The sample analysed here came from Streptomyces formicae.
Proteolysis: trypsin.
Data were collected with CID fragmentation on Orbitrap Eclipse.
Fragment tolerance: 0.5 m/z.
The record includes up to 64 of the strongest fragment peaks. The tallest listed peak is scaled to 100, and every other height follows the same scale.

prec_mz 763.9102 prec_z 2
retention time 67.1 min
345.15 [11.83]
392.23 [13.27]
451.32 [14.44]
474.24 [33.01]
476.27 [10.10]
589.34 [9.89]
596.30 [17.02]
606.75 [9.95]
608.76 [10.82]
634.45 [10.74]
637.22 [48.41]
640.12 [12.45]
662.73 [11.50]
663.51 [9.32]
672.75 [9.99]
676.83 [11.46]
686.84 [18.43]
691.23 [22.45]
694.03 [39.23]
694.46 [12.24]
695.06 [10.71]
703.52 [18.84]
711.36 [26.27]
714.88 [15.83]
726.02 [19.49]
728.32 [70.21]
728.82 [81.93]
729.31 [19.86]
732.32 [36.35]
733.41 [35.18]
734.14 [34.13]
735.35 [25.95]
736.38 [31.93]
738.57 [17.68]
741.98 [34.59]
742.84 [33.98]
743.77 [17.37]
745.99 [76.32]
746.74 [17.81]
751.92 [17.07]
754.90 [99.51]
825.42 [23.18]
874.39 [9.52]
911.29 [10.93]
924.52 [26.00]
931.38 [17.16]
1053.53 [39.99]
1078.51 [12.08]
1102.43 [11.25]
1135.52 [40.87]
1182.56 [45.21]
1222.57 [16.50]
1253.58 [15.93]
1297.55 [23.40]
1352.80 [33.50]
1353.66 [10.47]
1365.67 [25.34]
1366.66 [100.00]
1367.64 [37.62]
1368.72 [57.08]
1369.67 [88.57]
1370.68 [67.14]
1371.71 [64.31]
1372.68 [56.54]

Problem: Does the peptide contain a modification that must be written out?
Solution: Yep: a TMTpro tag on the N-terminus.

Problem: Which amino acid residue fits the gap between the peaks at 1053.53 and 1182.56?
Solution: With a residue mass of 129.04, glutamate (E) matches the gap of 129.03.

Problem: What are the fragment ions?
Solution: y3 = 345.15; y4 = 474.24; y8 = 874.39; y9 = 931.38; y10 = 1078.51; y11 = 1135.52; b1 = 392.23; b3 = 596.30; b6 = 825.42; b7 = 924.52; b8 = 1053.53; b9 = 1182.56; b10 = 1253.58; b11 = 1352.80; b5-H2O = 736.38; prec-H2O^2 = 754.90; b11 13C = 1353.66

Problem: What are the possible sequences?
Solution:
- (tmtpro)-SGFGTAVEEAVR	high, 99%

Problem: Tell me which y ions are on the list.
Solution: y3, y4, y8, y9, y10 and y11.

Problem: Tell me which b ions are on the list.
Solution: b1, b3, b6, b7, b8, b9, b10 and b11.

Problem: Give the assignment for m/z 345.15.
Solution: You are looking at y3 at m/z 345.15, which corresponds to the last 3 residues (AVR), charge 1+.

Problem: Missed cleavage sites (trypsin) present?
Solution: There are none.